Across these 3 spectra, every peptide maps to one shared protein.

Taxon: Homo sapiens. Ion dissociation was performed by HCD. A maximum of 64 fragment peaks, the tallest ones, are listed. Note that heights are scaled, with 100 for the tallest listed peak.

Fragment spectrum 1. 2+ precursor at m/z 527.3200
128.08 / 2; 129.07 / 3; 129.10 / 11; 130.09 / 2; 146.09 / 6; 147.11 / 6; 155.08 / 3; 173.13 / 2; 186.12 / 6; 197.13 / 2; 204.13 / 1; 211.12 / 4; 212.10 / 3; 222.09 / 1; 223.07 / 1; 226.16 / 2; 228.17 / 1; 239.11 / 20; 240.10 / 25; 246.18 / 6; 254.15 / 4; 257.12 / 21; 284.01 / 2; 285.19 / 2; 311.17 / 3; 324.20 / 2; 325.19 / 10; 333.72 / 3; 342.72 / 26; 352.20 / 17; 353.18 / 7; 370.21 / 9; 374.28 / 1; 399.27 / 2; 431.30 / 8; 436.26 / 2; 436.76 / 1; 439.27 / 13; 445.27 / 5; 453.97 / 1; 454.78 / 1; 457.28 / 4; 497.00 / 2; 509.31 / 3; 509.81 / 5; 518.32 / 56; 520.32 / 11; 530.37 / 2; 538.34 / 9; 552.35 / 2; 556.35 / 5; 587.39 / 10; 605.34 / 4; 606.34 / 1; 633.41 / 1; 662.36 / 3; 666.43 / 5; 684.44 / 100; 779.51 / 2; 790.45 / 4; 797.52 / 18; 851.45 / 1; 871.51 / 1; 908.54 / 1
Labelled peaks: 147.11 y1 +K; 246.18 y2 +V; 374.28 y3 +K; 431.30 y4 +G; 530.37 y5 +V; 587.39 y6 +G; 684.44 y7 +P; 342.72 y7²⁺; 797.52 y8 +I; 399.27 y8²⁺; 257.12 b2 +QQ; 370.21 b3 +I; 129.10 y1-H2O; 130.09 y1-NH3; 228.17 y2-H2O; 454.78 y9-NH3²⁺; 239.11 b2-H2O; 240.10 b2-NH3; 352.20 b3-H2O; 353.18 b3-NH3; 605.34 b6-H2O; 662.36 b7-H2O; 790.45 b8-H2O; 445.27 b9-H2O²⁺; 518.32 parent-H2O²⁺; 155.08 int PG; 186.12 int GK; 254.15 int PGV; 285.19 int VGK; 311.17 int PGVG; 439.27 int PGVGK; 538.34 int PGVGKV
Peptide call: QQIPGVGKVK [very likely, 90%]

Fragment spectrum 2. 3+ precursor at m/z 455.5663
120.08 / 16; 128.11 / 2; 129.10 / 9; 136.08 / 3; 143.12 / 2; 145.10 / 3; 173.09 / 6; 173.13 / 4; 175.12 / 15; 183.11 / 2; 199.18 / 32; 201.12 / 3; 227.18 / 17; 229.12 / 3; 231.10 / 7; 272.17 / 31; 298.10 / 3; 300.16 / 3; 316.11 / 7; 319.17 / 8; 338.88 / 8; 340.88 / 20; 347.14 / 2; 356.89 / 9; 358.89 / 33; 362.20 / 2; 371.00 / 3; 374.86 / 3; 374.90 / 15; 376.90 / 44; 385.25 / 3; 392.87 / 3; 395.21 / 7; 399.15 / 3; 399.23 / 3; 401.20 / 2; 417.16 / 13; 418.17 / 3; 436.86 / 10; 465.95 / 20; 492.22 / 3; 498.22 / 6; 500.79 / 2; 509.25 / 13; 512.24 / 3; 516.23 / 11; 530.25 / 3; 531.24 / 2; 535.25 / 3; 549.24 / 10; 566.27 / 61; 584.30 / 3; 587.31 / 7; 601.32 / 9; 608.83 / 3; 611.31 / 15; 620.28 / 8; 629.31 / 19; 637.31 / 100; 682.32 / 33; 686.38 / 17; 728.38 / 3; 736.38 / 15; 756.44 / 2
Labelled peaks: 175.12 y1 +R; 395.21 y3 +GY; 509.25 y4 +N; 566.27 y5 +G; 637.31 y6 +A; 736.38 y7 +V; 201.12 b2 +VT; 401.20 b4 +EA; 516.23 b5 +D; 629.31 b6 +L; 728.38 b7 +V; 492.22 y4-NH3; 549.24 y5-NH3; 620.28 y6-NH3; 183.11 b2-H2O; 498.22 b5-H2O; 611.31 b6-H2O; 173.13 a2; 601.32 a6; 229.12 int DL; 231.10 int TE; 298.10 int EAD-H2O; 300.16 int ADL; 316.11 int EAD; 399.23 int ADLV; 417.16 int TEAD; 136.08 immonium Y
Peptide call: VTEADLVAGNGYR [near certain, 99%]

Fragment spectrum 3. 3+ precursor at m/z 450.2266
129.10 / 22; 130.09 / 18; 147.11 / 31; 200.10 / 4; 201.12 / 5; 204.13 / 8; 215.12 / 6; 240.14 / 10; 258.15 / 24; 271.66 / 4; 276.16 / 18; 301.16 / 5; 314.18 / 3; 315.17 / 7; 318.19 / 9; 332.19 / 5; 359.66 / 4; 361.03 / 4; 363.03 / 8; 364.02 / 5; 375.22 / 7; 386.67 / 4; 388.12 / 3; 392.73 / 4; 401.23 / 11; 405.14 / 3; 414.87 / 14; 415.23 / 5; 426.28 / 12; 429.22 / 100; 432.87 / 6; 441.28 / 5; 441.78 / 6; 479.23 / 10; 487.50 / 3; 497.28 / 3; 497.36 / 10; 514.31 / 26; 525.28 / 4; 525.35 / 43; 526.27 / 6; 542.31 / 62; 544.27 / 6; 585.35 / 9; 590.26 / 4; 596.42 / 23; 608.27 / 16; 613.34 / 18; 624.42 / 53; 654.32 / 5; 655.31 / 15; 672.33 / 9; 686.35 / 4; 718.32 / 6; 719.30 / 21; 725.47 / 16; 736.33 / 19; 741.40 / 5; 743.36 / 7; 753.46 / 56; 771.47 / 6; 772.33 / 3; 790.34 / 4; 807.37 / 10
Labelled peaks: 147.11 y1 +K; 204.13 y2 +G; 332.19 y3 +Q; 479.23 y4 +M[+15.9949]; 608.27 y5 +E; 736.33 y6 +Q; 807.37 y7 +A; 301.16 b3 +RGS; 429.22 b4 +Q; 215.12 b4²⁺; 542.31 b5 +L; 271.66 b5²⁺; 613.34 b6 +A; 741.40 b7 +Q; 129.10 y1-H2O; 130.09 y1-NH3; 314.18 y3-H2O; 315.17 y3-NH3; 415.23 y4-CH4SO; 590.26 y5-H2O; 672.33 y6-CH4SO; 718.32 y6-H2O; 719.30 y6-NH3; 359.66 y6-H2O²⁺; 790.34 y7-NH3; 525.28 b5-NH3; 401.23 a4; 514.31 a5; 585.35 a6; 200.10 int AQ; 405.14 int QEM[+15.9949]
Peptide call: RGSQLAQEM[+15.9949]QGK [near certain, 99%]

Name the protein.
Fanconi anemia core complex-associated protein 24 (FAAP24, Q9BTP7).

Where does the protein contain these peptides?
RGSQLAQEMQGK (26-37), VTEADLVAGNGYR (61-73), QQIPGVGKVK (164-173).

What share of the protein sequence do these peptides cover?
They cover 16% of the protein, 35 of its 215 residues.